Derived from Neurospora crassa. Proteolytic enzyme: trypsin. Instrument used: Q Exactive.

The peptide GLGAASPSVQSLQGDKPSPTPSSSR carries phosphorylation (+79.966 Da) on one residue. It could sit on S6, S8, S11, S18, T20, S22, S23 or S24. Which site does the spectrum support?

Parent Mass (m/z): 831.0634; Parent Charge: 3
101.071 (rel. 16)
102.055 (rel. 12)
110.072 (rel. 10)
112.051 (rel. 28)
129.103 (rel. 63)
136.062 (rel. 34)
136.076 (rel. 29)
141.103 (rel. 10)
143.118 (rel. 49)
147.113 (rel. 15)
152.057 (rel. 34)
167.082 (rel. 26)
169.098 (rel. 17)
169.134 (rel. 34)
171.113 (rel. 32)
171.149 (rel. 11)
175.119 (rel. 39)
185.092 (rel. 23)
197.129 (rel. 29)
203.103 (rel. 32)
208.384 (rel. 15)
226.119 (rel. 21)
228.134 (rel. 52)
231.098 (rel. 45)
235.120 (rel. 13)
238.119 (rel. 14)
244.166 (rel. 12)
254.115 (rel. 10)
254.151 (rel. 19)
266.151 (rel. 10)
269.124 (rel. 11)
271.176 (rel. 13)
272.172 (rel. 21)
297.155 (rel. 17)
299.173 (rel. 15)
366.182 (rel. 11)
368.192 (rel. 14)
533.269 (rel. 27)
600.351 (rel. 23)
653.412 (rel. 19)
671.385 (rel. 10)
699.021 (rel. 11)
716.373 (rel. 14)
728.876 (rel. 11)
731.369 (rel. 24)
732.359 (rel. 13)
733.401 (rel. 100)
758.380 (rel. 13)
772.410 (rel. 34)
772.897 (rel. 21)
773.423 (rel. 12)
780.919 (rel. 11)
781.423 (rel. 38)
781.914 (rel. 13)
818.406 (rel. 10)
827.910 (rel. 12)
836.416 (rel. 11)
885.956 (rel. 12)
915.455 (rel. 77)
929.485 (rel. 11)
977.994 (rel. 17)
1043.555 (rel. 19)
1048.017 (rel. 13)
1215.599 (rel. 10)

When tested against y18(2+) at 929.485 and y19(2+) at 977.994, the placement at S6 holds and the placement at S8 does not. Supporting ion data: y17(2+) at 885.956, y18(2+) at 929.485 and y19(2+) at 977.994. Fit: S6, not S11. A fit to y9 at 915.455, y19(2+) at 977.994 and y10 at 1043.555 is obtained with S6 and not with S18. So it is S6: GLGAAS(+79.97)PSVQSLQGDKPSPTPSSSR.

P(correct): 98%
Peak labels: 915.455 y9, 228.134 b3, 143.118 a2, 175.119 y1, 171.113 b2, 533.269 y5, 731.369 y7, 1043.555 y10, 977.994 y19(2+), 101.071 immonium Q, 299.173 b4, 271.176 a4, 1048.017 y21-98(2+), 827.910 y16-17(2+), 885.956 y17(2+), 929.485 y18(2+), 836.416 y16(2+), 366.182 y7(2+), 728.876 y14(2+), 818.406 y8, 1215.599 y12